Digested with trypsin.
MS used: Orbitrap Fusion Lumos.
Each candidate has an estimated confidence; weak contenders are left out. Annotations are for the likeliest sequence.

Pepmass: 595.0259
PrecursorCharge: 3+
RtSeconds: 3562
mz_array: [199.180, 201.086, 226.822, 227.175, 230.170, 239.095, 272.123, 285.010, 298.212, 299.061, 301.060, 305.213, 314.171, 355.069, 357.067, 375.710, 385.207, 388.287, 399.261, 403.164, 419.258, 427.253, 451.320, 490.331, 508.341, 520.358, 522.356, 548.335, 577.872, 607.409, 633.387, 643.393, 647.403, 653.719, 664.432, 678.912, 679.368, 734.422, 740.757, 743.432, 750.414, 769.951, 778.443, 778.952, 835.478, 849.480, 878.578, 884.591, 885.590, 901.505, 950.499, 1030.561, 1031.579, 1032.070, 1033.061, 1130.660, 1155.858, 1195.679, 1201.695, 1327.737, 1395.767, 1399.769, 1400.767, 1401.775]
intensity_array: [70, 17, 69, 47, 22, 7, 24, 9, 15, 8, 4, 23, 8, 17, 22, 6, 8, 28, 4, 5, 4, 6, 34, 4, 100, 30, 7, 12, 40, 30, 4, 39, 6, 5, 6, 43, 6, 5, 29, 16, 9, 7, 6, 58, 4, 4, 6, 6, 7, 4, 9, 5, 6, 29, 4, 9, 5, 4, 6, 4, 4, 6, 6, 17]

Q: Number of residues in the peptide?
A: Length: 11 residues.

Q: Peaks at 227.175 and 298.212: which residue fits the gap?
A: Gap 71.037: alanine (A), residue mass 71.037.

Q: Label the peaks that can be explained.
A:
y1	451.32
y2	508.34
y3	607.41
y4 2+	520.36
y5 2+	577.87
y6 2+	643.39
y7 2+	678.91
y8 2+	743.43
y9 2+	778.95
b2	227.18
b3	298.21
b4	427.25
y2-H2O	490.33
y8-H2O 2+	734.42
y9-H2O 2+	769.95
a2	199.18
a4	399.26
int. AE	201.09
int. AEA	272.12
int. IAE	314.17
int. IAEA	385.21
int. AEAM	403.16
int. DK[+304.2071]	548.34
int. DK[+304.2071]V	647.40
int. AMDK[+304.2071]	750.41
int. MDK[+304.2071]V	778.44
cleaved tag	305.21

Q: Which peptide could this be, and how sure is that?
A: LIAEAMDK[+304.2071]VGK[+304.2071]
Confidence in the match: confident

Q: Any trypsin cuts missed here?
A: Yes; the enzyme missed 1, after K8.